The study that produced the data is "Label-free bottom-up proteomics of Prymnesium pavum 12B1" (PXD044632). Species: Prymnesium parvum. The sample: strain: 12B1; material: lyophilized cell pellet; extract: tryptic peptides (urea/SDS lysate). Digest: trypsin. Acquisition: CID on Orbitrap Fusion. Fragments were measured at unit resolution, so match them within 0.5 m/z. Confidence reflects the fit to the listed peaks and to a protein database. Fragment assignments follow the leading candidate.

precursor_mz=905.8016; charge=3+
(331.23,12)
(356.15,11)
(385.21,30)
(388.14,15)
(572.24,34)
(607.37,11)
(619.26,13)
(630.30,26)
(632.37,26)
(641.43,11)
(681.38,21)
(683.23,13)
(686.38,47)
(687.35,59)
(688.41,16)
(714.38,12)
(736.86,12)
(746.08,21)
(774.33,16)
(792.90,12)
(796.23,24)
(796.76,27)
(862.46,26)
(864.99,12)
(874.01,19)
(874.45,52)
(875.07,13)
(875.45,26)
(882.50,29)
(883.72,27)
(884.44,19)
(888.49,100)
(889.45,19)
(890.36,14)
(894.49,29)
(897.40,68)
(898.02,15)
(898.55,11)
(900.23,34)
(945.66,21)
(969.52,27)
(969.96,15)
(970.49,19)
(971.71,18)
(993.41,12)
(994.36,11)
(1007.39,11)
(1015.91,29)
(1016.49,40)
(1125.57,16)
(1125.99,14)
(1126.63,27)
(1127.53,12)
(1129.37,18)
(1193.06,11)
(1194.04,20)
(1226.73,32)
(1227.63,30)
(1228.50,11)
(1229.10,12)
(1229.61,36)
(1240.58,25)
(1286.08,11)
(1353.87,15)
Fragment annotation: 331.23 -> y3+ +ALK, 686.38 -> y6+ +PEE, 882.50 -> y8+ +PV, 969.52 -> y9+ +S, 1125.57 -> y11+ +GV, 1226.73 -> y12+ +T, 897.40 -> y19++, 385.21 -> b3+ +IRD, 681.38 -> b6+ +PAQ, 993.41 -> b9+ +QLA, 874.01 -> b18++, 1193.06 -> b24++, 1229.10 -> b25++ +A, 888.49 -> y19-H2O++, 864.99 -> b18-H2O++, 894.49 -> a8+, 1227.63 -> y12+ isotope
Sequence: IRDPAQQLAGGGTSHTGVSPVPEEALK
How sure: 90%
Elemental formula: C116H191N35O40
Calculated mass: 2714.3988 Da
Mass error: -5.8 ppm
Protein: 4-hydroxy-tetrahydrodipicolinate reductase (AB1Y20_009409, A0AB34K5L9)
Species: Prymnesium parvum